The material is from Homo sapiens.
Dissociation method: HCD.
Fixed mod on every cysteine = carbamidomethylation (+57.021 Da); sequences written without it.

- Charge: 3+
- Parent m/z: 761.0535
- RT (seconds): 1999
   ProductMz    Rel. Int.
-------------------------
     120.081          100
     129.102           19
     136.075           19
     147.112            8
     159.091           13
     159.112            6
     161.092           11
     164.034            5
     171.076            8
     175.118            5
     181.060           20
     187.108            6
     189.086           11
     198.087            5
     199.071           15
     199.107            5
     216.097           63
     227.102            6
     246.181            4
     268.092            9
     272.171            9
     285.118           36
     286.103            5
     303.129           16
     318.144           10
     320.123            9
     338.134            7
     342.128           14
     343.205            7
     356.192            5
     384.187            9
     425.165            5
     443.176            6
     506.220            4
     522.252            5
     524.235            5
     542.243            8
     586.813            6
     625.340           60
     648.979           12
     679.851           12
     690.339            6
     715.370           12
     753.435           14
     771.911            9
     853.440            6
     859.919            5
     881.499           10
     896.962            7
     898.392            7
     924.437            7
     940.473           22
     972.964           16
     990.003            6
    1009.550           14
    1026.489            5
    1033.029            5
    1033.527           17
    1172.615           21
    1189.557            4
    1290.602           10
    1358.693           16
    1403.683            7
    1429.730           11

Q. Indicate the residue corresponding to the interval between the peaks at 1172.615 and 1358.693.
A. The residue matching the gap of 186.078 is tryptophan (W), residue mass 186.079.

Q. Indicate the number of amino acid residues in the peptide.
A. 20 amino acid residues.

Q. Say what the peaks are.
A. {"y(1)": 175.12, "y(2)": 272.17, "y(3)": 343.21, "y(6)": 625.34, "y(7)": 753.44, "y(8)": 881.50, "y(9)": 1009.55, "y(10)": 1172.62, "y(10)^2+": 586.81, "y(11)": 1358.69, "y(11)^2+": 679.85, "y(12)": 1429.73, "y(12)^2+": 715.37, "y(13)^2+": 771.91, "y(14)^2+": 853.44, "y(15)^2+": 896.96, "y(16)^2+": 940.47, "y(17)^2+": 990.00, "y(18)^2+": 1033.53, "b(2)": 216.10, "b(3)": 303.13, "b(2)-H2O": 198.09, "b(2)-NH3": 199.07, "b(3)-H2O": 285.12, "b(3)-NH3": 286.10, "b(4)-H2O": 384.19, "int(SV-CO)": 159.11, "int(SV)": 187.11, "int(SSY-H2O)": 320.12, "int(SSY)": 338.13, "imm. Y": 136.08, "imm. W": 159.09}

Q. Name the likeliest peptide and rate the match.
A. SQSVSSYLAWYQQKPGQAPR - confident